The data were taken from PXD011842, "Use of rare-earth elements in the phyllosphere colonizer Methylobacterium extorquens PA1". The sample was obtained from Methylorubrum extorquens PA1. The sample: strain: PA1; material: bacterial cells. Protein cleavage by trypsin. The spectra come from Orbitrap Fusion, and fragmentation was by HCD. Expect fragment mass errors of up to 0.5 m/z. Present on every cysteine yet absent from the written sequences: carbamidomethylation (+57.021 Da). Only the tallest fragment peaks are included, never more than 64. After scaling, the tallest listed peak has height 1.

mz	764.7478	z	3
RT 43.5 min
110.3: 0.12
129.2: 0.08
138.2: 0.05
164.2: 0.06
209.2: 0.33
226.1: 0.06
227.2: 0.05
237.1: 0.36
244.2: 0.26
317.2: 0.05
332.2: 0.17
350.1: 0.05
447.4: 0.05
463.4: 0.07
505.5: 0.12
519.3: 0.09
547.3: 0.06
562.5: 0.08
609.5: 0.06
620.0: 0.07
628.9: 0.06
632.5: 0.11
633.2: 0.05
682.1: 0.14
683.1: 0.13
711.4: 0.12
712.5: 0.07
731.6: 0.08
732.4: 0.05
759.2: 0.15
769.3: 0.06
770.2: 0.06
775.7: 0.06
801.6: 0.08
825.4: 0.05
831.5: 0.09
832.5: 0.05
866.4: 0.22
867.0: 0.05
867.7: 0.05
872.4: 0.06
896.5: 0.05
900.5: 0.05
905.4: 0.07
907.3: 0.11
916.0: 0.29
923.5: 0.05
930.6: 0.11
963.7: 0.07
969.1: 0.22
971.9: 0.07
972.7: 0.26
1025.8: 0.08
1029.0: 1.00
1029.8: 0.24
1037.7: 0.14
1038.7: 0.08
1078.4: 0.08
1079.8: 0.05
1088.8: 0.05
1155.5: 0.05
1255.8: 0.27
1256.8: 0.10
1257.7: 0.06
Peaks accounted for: y2 = 244.2, y8 = 831.5, y9 = 930.6, y12 = 1255.8, y15^2+ = 769.3, y17^2+ = 866.4, y20^2+ = 1029.0, y21^2+ = 1078.4, b2 = 237.1, b3 = 350.1, b4 = 463.4, b5 = 562.5, b9 = 900.5, b10 = 1037.7, b10^2+ = 519.3, b12^2+ = 632.5, b13^2+ = 682.1, b14^2+ = 731.6, y1-H2O = 129.2, y2-H2O = 226.1, b3-H2O = 332.2, b16-H2O^2+ = 801.6, b17-H2O^2+ = 867.0, a2 = 209.2, precursor-H2O^3+ = 759.2, y8 isotope = 832.5, b10 isotope = 1038.7, y12 isotope = 1256.8
Best match: HVLLVGHSGHPEVVGTMGQLPK
P(correct): 99%
Modifications: none
Formula: C102H166N30O28S
Error: +0.3 ppm
Bonds covered: 12 of 21
Taxon: Methylorubrum extorquens
Precursor neutral mass: 2291.222 Da
Order not shown by the fragments: G6-H7, S8-G9, P11-E12, G15-L20, P21-K22